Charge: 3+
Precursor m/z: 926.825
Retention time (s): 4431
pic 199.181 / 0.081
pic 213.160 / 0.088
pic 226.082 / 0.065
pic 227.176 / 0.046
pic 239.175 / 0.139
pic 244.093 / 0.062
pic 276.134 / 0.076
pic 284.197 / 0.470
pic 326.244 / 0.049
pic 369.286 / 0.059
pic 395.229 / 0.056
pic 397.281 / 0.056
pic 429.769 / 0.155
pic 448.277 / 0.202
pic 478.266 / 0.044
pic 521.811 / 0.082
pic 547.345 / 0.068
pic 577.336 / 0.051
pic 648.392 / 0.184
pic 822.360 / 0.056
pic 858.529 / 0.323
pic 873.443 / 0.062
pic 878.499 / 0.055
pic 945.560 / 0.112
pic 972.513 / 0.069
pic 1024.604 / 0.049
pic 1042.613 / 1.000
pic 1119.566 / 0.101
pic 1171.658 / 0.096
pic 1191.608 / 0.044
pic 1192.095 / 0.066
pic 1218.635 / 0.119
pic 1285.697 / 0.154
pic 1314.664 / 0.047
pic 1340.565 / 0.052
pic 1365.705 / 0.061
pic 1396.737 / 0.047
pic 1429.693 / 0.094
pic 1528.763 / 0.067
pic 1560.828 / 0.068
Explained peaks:
1042.613: y10
284.197: b3
858.529: y8
448.277: y4
648.392: y6
429.769: y8++
1285.697: y12
1218.635: b11
945.560: y9
1119.566: b10
1171.658: y11
521.811: y10++
199.181: internal-LL-CO
276.134: internal-FQ
1560.828: y14
547.345: y5
226.082: internal-NE-H2O
244.093: internal-NE
1365.705: b12
369.286: a4
397.281: b4
395.229: internal-PSPI
1024.604: y10-H2O
1396.737: y13-NH3
227.176: internal-LL
Ranking:
- VALLNSDYKDVFQNEPSPITVSTIK (secure)
Modifications: none | Theoretical neutral mass: 2777.4487 Da | Explained intensity: 79% | Bonds covered: 13 of 24 | Order not fixed by the main ion series: V1-L3, N5-D10, P18-I19, S22-K25

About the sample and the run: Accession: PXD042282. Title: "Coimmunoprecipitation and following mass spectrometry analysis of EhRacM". Sampled organism(s): Entamoeba histolytica HM-1:IMSS. Experimental condition: strain: HM-1:IMSS; material: trophozoites; genotype: HA-EhRacM overexpression; treatment: DSP crosslinking; medium: BIS medium; extract: anti-HA co-immunoprecipitation eluate. Proteolysis: trypsin. Spectra from Orbitrap Fusion Lumos.